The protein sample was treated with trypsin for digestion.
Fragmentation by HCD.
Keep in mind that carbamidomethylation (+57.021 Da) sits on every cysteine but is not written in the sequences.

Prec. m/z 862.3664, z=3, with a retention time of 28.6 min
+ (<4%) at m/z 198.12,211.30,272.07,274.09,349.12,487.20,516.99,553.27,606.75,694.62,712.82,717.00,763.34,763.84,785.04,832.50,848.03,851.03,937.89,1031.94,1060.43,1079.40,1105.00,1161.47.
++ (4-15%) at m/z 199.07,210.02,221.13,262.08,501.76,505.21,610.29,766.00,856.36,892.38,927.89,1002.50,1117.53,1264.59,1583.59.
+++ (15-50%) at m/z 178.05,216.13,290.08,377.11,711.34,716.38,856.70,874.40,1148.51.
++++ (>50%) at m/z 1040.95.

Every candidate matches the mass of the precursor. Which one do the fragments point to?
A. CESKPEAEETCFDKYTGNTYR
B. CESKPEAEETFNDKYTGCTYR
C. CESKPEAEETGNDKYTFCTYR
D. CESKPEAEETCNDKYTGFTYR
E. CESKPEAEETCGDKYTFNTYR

The peptide is CESKPEAEETCFDKYTGNTYR (A). Compare the matched b and y ions: 23 for A, 12 for B, 12 for C, 13 for D and 14 for E.

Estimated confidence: 99%
Peak labels:
553.27 y4
610.29 y5
711.34 y6
874.40 y7
1002.50 y8
501.76 y8 2+
1117.53 y9
1264.59 y10
712.82 y11 2+
763.34 y12 2+
892.38 y14 2+
927.89 y15 2+
1040.95 y17 2+
1105.00 y18 2+
1148.51 y19 2+
290.08 b2
377.11 b3
505.21 b4
1060.43 b9
1161.47 b10
1583.59 b13
856.36 b14 2+
937.89 b15 2+
1031.94 y17-H2O 2+
272.07 b2-H2O
487.20 b4-H2O
262.08 a2
349.12 a3
856.70 parent-NH3 3+
198.12 int. SK-H2O
216.13 int. SK
763.84 y12 2+ isotope